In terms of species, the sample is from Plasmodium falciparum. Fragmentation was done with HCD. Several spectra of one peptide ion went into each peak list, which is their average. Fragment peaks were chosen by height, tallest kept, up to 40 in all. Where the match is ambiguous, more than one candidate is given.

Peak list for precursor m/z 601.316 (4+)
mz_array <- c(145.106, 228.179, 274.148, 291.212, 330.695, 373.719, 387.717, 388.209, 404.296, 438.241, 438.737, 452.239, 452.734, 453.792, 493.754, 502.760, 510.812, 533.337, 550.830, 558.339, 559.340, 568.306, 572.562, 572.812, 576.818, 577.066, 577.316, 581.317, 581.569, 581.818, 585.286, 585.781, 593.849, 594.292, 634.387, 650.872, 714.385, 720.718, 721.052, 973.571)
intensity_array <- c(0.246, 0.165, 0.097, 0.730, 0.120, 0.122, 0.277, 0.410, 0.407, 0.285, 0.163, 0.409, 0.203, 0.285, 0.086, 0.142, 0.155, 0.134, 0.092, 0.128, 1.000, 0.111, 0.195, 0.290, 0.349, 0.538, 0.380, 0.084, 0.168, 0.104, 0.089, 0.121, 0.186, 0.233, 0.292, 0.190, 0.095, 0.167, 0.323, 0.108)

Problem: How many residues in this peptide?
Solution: 15 residues long.

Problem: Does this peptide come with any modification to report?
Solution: Yes, specifically an iTRAQ 4-plex tag on the N-terminus, an iTRAQ 4-plex tag on K2, phosphorylation on S8, an iTRAQ 4-plex tag on K11 and an iTRAQ 4-plex tag on K15.

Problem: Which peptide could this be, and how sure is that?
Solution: (+144.10)-EK(+144.10)NNETNS(+79.97)PNK(+144.10)TELK(+144.10)
Assignment confidence: 98%
Not ruled out: nothing close

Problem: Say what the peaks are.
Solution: {"145.106": "cleaved tag", "274.148": "b1", "291.212": "y1", "330.695": "b3++", "387.717": "b4++", "404.296": "y2", "452.239": "b5++", "452.734": "b5++ M+1", "453.792": "y5++", "493.754": "b6-H2O++", "502.760": "b6++", "510.812": "y6++", "533.337": "y3", "550.830": "y7-NH3++", "559.340": "y7++", "576.818": "prec-H3PO4++++", "577.066": "prec-H3PO4++++ M+1", "577.316": "prec-H3PO4++++ M+2", "593.849": "y8-H3PO4++", "594.292": "b8-H3PO4++", "634.387": "y4", "650.872": "y9-H3PO4++", "714.385": "internal PNK(+144.10)TE"}

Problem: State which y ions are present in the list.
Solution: y1, y2, y3, y4, y5, y6 and y7.

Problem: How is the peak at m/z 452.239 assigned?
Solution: That's b5++ at m/z 452.239, in other words the first 5 residues (EKNNE), charge 2+.